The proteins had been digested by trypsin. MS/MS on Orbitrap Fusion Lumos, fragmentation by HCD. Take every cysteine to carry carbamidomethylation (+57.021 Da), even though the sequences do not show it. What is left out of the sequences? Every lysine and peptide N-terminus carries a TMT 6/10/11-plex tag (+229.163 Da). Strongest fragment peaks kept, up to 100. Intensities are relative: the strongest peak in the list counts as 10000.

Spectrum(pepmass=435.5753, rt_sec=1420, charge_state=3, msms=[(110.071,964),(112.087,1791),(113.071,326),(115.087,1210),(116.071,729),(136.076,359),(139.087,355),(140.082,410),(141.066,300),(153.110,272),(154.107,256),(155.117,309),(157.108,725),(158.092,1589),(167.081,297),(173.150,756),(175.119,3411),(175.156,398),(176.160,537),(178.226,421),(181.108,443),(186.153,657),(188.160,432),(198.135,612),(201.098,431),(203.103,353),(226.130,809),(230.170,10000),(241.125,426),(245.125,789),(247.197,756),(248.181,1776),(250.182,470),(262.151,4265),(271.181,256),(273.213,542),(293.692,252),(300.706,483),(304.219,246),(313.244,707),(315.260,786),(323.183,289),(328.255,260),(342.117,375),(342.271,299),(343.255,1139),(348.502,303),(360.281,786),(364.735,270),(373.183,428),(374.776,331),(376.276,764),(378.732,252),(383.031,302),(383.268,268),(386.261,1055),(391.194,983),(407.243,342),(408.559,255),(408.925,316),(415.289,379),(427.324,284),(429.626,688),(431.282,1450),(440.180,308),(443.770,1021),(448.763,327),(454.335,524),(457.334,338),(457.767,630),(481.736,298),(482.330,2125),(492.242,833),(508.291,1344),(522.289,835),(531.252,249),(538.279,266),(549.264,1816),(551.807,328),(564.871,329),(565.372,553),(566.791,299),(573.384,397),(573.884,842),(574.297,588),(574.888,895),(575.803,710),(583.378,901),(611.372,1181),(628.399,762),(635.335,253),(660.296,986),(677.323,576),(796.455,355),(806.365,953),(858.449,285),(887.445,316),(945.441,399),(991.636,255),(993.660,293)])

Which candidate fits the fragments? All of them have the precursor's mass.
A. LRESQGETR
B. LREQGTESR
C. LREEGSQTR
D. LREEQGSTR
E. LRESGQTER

B: LREQGTESR. Ion matches (b and y): 7 for A, 15 for B, 7 for C, 7 for D and 7 for E.

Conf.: 99%
Peak identities:
112.087 R-17 immonium
157.108 y1-18
158.092 y1-17
175.119 y1
230.170 intact tag
245.125 y2-17
250.182 b2^2+
262.151 y2
315.260 a1
343.255 b1
373.183 y3-18
378.732 b4^2+
391.194 y3
407.243 b5^2+
448.763 b6-18^2+
457.767 b6^2+
481.736 y8^2+
482.330 b2-17
492.242 y4
522.289 b7^2+
531.252 y5-18
549.264 y5
611.372 b3-17
628.399 b3
660.296 y6-17
677.323 y6
796.455 b5-17
806.365 y7
945.441 y8-17